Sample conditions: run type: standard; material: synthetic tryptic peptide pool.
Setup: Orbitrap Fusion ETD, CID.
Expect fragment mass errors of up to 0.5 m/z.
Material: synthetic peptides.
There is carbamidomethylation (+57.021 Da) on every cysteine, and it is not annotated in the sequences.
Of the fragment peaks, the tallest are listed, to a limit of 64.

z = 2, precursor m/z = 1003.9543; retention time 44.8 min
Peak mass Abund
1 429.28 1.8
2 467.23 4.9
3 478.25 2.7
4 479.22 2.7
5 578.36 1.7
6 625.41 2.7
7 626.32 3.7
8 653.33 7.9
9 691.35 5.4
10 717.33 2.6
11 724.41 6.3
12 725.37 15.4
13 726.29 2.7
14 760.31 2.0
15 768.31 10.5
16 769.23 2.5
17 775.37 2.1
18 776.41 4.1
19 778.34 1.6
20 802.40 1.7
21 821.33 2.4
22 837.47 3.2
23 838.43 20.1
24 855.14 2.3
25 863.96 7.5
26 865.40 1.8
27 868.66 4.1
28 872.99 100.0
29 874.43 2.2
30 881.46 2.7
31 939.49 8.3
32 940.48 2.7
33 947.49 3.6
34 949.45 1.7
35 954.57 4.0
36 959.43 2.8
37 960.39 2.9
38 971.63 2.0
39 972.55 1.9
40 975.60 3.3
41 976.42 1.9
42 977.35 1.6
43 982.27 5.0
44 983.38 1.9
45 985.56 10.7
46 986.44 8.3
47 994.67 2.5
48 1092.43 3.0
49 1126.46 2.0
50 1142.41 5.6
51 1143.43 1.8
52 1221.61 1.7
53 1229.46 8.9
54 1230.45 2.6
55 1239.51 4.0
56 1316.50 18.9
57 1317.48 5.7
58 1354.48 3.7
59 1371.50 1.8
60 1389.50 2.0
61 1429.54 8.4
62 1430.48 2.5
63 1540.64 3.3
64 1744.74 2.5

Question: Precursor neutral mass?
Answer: 2005.894 Da; that is (m/z − 1.00728) times 2.

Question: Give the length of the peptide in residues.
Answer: Number of residues: 16.

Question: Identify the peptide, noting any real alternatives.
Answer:
- VYPSMISSCTIDWYER (confidence 99%)

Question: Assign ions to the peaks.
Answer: 467.23 -> y3, 653.33 -> y4, 691.35 -> b6, 760.31 -> b7-H2O, 768.31 -> y5, 769.23 -> y5+i, 778.34 -> b7, 865.40 -> b8, 872.99 -> y14^2, 881.46 -> y6, 954.57 -> y15^2, 982.27 -> y7, 983.38 -> y7+i, 1126.46 -> b10, 1142.41 -> y8, 1143.43 -> y8+i, 1229.46 -> y9, 1230.45 -> y9+i, 1239.51 -> b11, 1316.50 -> y10, 1317.48 -> y10+i, 1354.48 -> b12, 1429.54 -> y11, 1430.48 -> y11+i, 1540.64 -> b13, 1744.74 -> y14

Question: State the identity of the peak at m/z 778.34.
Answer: Peak at m/z 778.34, assigned b7: the first 7 residues (VYPSMIS), charge 1+.

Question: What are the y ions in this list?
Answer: y3, y4, y5, y6, y7, y8, y9, y10, y11, y14 and y15.

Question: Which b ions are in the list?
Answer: b6, b7, b8, b10, b11, b12 and b13.